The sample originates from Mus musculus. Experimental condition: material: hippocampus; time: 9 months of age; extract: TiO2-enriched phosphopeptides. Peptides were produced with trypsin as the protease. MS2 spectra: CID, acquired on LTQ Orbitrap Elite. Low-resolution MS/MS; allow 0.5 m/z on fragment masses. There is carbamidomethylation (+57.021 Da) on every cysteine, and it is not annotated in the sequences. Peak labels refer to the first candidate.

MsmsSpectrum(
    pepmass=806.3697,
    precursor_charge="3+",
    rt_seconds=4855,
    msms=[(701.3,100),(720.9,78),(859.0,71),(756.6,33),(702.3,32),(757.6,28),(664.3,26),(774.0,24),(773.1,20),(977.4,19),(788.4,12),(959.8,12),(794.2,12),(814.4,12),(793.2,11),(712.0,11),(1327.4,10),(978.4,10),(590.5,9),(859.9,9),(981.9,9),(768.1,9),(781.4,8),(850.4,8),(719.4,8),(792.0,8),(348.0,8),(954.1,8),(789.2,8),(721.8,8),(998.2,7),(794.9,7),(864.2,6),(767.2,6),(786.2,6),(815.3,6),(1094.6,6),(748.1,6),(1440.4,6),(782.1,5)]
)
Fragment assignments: 664.3 b(12)++, 701.3 y(6), 702.3 y(6) isotope, 712.0 b(13)-H2O++, 720.9 b(13)++, 774.0 p-H3PO4+++, 793.2 b(14)-H2O++, 814.4 y(7), 815.3 y(7) isotope, 850.4 y(14)++, 859.0 b(15)++, 977.4 y(8), 978.4 y(8) isotope, 1327.4 b(12), 1440.4 b(13)
Assignment: QNSATESAES[Phospho]IEIYIPEAQTR
Assignment confidence: 30%
Also possible: QNS[Phospho]ATESAESIEIYIPEAQTR (25%); QNSATES[Phospho]AESIEIYIPEAQTR (15%); QNSAT[Phospho]ESAESIEIYIPEAQTR (15%)
Same sequence; the site is what is uncertain.
Protein: Disks large-associated protein 1 (Dlgap1, Q9D415)
Residues: 971-991
Taxon: Mus musculus
Neutral mass: 2416.087 Da